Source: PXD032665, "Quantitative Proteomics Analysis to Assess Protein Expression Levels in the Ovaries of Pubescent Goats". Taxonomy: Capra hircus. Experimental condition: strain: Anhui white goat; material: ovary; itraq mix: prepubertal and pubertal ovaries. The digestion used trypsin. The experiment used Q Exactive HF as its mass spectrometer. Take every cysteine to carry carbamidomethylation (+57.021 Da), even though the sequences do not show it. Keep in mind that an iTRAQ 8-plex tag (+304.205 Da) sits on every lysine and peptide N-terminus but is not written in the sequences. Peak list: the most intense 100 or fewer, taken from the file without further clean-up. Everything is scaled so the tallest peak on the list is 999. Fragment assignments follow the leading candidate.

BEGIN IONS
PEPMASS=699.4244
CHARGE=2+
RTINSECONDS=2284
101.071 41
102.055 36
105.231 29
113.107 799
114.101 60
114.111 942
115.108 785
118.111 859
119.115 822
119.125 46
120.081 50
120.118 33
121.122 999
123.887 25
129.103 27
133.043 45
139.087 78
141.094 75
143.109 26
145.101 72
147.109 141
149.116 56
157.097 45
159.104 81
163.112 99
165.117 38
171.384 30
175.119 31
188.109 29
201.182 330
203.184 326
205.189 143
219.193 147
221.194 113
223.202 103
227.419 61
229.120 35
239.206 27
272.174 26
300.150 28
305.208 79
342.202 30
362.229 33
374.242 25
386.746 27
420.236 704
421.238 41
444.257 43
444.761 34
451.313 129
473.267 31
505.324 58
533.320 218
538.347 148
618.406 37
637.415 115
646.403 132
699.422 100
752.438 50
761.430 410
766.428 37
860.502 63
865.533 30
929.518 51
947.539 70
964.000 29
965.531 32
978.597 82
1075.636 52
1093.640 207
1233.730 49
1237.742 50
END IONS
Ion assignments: tag reporter at 121.122, tag reporter at 114.111, tag reporter at 118.111, tag reporter at 119.115, tag reporter at 113.107, tag reporter at 115.108, b1 at 420.236, b4 at 761.430, b2 at 533.320, y2 at 538.347, b3 at 646.403, y1 at 451.313, y3 at 637.415, prec 2+ at 699.422, y6 at 978.597, intact tag at 305.208, b6 at 947.539, b5 at 860.502, a2 at 505.324, b6-H2O at 929.518, y4 at 752.438, b1 isotope at 421.238, a3 at 618.406, tag reporter at 120.118, int. LLD at 342.202, y5 at 865.533
Peptide: DLLDVSK - secure
Modifications: only the fixed ones
Chemical formula: C48[13C]14H108N14[15N]2O19
Theoretical neutral mass: 1396.8387 Da
Precursor mass error: -3.2 ppm
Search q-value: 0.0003
Precursor neutral mass: 1396.834 Da
Residues the ladder does not order: none